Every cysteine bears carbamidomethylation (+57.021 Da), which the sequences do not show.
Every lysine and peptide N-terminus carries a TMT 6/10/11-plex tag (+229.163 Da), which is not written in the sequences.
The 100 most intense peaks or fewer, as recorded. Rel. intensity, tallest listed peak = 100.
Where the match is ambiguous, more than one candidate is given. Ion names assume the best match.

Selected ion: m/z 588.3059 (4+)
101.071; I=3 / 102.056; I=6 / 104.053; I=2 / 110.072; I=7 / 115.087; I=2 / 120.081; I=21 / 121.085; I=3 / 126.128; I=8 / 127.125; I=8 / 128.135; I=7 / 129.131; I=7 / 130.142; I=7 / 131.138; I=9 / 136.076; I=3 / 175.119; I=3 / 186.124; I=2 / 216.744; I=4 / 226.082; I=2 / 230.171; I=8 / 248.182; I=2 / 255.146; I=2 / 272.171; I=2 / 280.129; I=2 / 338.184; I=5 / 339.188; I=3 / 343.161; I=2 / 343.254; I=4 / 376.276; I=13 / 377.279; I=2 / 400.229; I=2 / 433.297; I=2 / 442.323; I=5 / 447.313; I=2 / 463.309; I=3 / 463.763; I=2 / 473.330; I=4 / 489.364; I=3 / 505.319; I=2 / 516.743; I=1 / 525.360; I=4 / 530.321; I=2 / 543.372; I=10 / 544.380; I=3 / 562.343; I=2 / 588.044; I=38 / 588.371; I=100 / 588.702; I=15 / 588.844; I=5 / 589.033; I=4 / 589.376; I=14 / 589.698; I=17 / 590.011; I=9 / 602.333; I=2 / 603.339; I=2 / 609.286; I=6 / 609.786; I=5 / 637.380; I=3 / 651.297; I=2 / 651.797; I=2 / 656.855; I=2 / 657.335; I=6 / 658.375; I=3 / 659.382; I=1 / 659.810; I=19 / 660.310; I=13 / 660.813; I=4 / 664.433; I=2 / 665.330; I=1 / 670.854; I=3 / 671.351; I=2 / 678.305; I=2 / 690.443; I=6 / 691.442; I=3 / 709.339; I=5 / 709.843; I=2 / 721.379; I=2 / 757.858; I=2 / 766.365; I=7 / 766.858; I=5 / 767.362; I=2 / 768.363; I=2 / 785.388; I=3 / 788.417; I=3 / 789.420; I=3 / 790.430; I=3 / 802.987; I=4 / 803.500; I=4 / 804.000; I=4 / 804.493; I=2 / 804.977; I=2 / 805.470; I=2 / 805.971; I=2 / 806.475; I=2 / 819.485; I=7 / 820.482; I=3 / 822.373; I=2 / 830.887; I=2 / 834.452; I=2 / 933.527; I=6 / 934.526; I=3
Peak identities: none made
ID: none found

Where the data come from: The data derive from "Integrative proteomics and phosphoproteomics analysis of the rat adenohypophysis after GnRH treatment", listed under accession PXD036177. Source species: Rattus norvegicus. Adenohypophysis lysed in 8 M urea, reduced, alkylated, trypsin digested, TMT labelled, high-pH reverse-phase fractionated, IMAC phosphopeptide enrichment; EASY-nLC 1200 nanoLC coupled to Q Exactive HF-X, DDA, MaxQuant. Sample details: material: adenohypophysis; multiplexed conditions: negative control and GnRH (gonadorelin) treated. The digesting enzyme was trypsin. Dissociation method: HCD.